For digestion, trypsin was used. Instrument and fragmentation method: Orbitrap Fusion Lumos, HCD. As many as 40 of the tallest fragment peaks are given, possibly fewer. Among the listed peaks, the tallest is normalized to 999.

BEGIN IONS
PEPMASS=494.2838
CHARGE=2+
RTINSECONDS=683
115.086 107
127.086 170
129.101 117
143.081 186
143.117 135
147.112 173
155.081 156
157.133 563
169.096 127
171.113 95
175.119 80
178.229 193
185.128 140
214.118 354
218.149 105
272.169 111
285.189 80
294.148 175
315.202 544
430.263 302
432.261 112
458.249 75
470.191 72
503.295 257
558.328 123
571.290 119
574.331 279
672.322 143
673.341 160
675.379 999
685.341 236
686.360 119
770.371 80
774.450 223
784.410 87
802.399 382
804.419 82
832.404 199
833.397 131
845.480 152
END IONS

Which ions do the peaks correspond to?
y1 at 175.119, y4 at 432.261, y5 at 503.295, y6 at 574.331, y7 at 675.379, y8 at 774.450, y9 at 845.480, b2 at 143.081, b3 at 214.118, a2 at 115.086

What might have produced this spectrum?
AAAVTAATVGR (confident, 99%)

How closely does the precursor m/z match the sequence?
The mass error is +2.2 ppm, as the calculated m/z is 494.2827.

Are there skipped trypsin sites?
There are none.